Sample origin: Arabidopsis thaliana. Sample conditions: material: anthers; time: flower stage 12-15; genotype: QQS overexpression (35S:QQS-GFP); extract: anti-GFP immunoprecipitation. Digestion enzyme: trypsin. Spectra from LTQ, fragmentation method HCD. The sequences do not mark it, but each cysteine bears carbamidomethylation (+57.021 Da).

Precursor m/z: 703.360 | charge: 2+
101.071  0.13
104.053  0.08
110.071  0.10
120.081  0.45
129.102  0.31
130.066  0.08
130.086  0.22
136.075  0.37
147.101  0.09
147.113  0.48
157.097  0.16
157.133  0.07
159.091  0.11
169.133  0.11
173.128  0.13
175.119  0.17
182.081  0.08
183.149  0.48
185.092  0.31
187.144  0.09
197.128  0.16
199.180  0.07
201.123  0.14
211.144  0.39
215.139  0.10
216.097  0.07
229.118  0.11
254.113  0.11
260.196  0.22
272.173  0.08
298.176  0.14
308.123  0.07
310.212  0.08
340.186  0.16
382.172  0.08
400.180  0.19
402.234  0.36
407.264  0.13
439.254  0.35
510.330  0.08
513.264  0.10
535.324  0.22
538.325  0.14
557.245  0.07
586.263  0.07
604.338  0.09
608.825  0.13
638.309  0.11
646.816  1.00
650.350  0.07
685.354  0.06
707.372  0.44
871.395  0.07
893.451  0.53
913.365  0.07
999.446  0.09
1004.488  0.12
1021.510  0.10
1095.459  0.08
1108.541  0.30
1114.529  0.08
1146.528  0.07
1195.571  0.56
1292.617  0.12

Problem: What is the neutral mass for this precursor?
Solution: 1404.705 Da, which is the difference m/z − 1.00728 multiplied by 2.

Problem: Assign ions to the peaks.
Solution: 147.113 -> y1, 260.196 -> y2, 407.264 -> y3, 535.324 -> y4, 650.350 -> y5, 707.372 -> y6, 893.451 -> y7, 1021.510 -> y8, 1108.541 -> y9, 1195.571 -> y10, 1292.617 -> y11, 646.816 -> y11^2, 211.144 -> b2, 298.176 -> b3, 513.264 -> b5, 871.395 -> b8, 999.446 -> b9, 1146.528 -> b10, 129.102 -> y1-H2O, 130.086 -> y1-NH3, 1004.488 -> y8-NH3, 638.309 -> y11-NH3^2, 183.149 -> a2, 157.097 -> internal PS-CO, 185.092 -> internal PS, 216.097 -> internal SQ, 400.180 -> internal PSSQ, 586.263 -> internal PSSQW, 101.071 -> imm. Q, 120.081 -> imm. F, 159.091 -> imm. W

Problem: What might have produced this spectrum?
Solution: {"LPSSQWGDQFLK": "confident"}

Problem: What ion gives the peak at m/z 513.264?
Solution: m/z 513.264 is labelled b5, which refers to the first 5 residues (LPSSQ), charge 1+.

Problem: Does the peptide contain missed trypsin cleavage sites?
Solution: There are none.

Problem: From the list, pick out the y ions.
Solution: y1, y2, y3, y4, y5, y6, y7, y8, y9, y10 and y11.

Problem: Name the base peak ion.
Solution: m/z 646.816 is identified as y11^2, representing the last 11 residues (PSSQWGDQFLK), charge 2+.